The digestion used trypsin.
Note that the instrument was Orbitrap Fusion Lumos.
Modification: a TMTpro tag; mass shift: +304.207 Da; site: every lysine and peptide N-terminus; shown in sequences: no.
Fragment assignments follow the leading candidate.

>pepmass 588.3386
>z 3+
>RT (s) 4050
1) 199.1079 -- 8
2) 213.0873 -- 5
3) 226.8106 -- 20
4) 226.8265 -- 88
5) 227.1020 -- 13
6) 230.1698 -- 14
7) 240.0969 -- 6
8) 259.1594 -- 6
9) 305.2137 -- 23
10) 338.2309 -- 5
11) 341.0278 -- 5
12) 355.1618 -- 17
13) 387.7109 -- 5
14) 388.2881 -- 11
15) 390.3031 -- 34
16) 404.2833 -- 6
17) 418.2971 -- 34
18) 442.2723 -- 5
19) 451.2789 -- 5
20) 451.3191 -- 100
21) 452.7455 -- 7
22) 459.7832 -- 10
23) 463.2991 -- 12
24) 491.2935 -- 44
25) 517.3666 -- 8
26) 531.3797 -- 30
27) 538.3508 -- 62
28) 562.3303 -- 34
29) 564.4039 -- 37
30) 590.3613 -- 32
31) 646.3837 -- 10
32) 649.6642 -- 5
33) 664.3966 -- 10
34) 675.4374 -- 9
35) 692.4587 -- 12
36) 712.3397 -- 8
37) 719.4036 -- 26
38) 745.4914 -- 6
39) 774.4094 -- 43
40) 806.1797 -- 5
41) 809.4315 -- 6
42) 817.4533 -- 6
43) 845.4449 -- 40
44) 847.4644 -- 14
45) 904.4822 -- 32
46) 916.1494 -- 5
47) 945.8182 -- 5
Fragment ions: y1 +K at 451.3191, y2 +L at 564.4039, y3 +Q at 692.4587, y5^2+ +PE at 459.7832, b1 +W at 491.2935, b2 +A at 562.3303, b4 +PD at 774.4094, b5 +A at 845.4449, y3-17 at 675.4374, a1 at 463.2991, a5 at 817.4533, PEQ internal at 355.1618, intact tag at 305.2137
Likeliest peptide: WAPDAPEQLK
Probability correct: 99%
PTMs: only the fixed ones; Theoretical neutral mass: 1761.9911 Da; Mass error: +1.6 ppm; Explained intensity: 42%; Residues the ladder does not order: P3-D4, P6-E7